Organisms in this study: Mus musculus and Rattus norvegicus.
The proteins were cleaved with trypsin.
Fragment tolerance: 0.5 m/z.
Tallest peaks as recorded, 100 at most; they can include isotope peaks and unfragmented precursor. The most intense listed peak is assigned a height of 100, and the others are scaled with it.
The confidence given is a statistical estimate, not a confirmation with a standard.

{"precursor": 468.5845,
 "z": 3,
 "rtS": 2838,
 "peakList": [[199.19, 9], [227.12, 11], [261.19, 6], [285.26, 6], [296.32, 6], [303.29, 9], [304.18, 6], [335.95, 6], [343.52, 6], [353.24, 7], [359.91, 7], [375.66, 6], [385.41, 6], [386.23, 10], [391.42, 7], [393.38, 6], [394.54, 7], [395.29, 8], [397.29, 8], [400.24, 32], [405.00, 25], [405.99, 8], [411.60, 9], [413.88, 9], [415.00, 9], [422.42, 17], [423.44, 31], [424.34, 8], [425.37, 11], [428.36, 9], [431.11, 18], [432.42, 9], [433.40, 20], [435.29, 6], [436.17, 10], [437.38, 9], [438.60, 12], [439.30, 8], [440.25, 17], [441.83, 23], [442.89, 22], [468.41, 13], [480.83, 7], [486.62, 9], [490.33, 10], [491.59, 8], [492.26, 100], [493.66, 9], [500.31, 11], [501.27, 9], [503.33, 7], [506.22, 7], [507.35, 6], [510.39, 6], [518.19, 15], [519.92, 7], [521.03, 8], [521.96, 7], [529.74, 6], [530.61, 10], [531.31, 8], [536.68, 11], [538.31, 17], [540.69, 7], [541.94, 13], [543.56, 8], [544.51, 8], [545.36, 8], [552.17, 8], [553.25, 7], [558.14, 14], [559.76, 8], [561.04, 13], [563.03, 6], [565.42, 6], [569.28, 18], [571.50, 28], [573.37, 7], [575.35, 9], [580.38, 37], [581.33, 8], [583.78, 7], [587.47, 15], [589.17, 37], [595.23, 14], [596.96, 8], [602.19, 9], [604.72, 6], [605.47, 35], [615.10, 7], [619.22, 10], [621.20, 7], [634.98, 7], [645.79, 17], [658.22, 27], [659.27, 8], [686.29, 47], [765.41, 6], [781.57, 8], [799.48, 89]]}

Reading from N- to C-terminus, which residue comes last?
Arginine (R)

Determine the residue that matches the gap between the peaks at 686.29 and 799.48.
Observed difference: 113.19. Matching residue: leucine or isoleucine (L/I). Residue mass: 113.08.

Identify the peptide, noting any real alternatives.
ILSDEQLLSTER 0.99

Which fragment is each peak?
a2 199.19, b2 227.12, b7^2 400.24, y3 405.00, y3 13C 405.99, y7^2 423.44, y4 492.26, b9^2 500.31, b5 558.14, y10^2 589.17, y5 605.47, y11^2 645.79, b6 686.29, b7 799.48

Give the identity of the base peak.
Ion: y4. m/z: 492.26. Corresponds to the last 4 residues (STER), charge 1+.